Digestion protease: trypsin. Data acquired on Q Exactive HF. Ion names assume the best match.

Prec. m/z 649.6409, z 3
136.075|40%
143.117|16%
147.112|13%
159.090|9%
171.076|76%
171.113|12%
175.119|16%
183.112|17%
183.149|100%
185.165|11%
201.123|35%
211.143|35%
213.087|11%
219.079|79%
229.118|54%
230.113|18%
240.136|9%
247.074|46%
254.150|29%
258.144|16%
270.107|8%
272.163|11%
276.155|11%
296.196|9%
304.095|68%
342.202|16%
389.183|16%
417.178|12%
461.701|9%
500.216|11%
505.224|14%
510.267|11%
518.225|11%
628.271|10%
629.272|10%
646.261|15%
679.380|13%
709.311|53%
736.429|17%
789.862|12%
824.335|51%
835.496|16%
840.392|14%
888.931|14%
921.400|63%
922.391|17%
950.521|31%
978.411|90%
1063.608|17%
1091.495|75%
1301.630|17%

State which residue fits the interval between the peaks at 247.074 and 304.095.
Spacing 57.021 -> glycine (G), residue mass 57.021.

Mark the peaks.
147.112 -> y1+, 276.155 -> y2+, 505.224 -> y4+, 709.311 -> y6+, 824.335 -> y7+, 921.400 -> y8+, 978.411 -> y9+, 1091.495 -> y10+, 1301.630 -> y12+, 247.074 -> b2+, 304.095 -> b3+, 417.178 -> b4+, 518.225 -> b5+, 258.144 -> y2-H2O+, 500.216 -> b5-H2O+, 628.271 -> b6-H2O+, 219.079 -> a2+, 389.183 -> a4+, 143.117 -> internal GL-CO, 171.113 -> internal GL, 183.149 -> internal PI-CO, 211.143 -> internal PI, 213.087 -> internal PD, 230.113 -> internal TQ, 270.107 -> internal GPD

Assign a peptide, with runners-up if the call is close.
DMGLTQPILGPDGFNDEK
Match confidence: confident, 99%

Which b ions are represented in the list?
b2, b3, b4 and b5.

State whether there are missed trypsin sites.
No site was missed.

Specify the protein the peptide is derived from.
ABC transporter substrate-binding protein (IGS65_000420, A0AAX1K2I9), residues 254 to 271.

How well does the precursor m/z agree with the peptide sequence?
The m/z calculates to 649.6437, so the error is -4.2 ppm.